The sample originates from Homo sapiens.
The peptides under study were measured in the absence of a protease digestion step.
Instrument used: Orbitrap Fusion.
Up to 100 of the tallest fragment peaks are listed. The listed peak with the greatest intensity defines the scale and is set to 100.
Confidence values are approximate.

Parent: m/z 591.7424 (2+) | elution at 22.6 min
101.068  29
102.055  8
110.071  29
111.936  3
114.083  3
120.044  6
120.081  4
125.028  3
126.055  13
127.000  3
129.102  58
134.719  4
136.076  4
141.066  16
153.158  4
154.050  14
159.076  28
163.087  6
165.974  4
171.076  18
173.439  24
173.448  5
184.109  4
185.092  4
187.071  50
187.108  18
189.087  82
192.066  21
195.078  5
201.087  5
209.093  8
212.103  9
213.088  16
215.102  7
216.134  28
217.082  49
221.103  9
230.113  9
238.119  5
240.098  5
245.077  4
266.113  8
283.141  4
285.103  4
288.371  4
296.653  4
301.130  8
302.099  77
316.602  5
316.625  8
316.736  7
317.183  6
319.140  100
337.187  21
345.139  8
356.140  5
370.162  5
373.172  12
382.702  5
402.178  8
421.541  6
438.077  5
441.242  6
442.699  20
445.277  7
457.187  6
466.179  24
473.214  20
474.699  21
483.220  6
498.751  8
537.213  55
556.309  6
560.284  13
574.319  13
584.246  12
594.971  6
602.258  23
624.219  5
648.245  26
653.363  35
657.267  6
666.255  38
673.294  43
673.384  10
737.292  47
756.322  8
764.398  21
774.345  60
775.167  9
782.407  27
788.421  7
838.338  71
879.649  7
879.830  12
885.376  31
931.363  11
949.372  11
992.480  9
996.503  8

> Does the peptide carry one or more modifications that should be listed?
Yes, the peptide has oxidation on M8.

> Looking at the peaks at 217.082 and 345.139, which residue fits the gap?
A difference of 128.057 is observed; it matches glutamine (Q), residue mass 128.059.

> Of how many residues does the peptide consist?
Its length is 10 residues.

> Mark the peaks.
y2 319.140
a2 189.087
y7 838.338
y7-CH4SO 774.345
y4 537.213
b2 217.082
y6 737.292
y6-CH4SO 673.294
y5 666.255
immonium H 110.071
y5-H2O 648.245
y3 466.179
y5-CH4SO 602.258
y8-H2O++ 474.699
y4-CH4SO 473.214
internal TAEA 373.172
y8-NH3 949.372
b3 345.139
immonium E 102.055
y2-H2O 301.130
y3-CH4SO 402.178
internal AM(+15.99)H 356.140
immonium Y 136.076

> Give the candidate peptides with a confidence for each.
  SEQTAEAM(+15.99)HY: very strong

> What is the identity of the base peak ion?
Ion y2 is the peak at m/z 319.140: the last 2 residues (HY), charge 1+.

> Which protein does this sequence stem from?
Little elongation complex subunit 2 (ICE2, Q659A1), residues 252 to 261.